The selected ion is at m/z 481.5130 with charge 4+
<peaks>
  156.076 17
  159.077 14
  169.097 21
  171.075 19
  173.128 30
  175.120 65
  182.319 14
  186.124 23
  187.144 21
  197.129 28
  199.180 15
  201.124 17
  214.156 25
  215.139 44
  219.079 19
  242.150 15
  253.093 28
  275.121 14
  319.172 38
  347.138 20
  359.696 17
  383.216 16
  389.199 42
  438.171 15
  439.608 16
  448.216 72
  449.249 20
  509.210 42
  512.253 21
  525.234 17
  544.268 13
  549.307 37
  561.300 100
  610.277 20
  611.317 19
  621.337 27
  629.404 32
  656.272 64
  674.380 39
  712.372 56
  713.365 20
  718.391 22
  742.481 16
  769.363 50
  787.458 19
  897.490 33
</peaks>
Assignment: QIADDLGISIK[Carbamidomethyl]TVEAHR, probability 90%
Monoisotopic mass: 1922.0221 Da | Precursor mass error: +0.4 ppm | Share of listed intensity explained: 30% | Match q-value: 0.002 | Protein match: Two component transcriptional regulator, LuxR family (Rmet_1194, Q1LP46) | Protein positions: 170-186 | Neutral mass: 1922.023 Da | Residues whose order the peaks leave open: Q1-I2, A3-I8, S9-I10, T12-V13, A15-H16
Explained peaks:
175.120  y1
383.216  y3
512.253  y4
712.372  y6
897.490  y7
449.249  y7 2+
549.307  y9 2+
561.300  y15 3+
242.150  b2
525.234  b5-H2O
214.156  a2

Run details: The material is from Cupriavidus metallidurans CH34. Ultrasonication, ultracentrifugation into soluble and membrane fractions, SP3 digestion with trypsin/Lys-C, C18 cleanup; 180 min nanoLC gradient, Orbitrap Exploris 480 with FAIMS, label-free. Sample details: medium: Tris-buffered mineral salt medium with sodium gluconate. Protease for the digest: trypsin. For these measurements the instrument was Orbitrap Exploris 480 and fragmentation was done by HCD.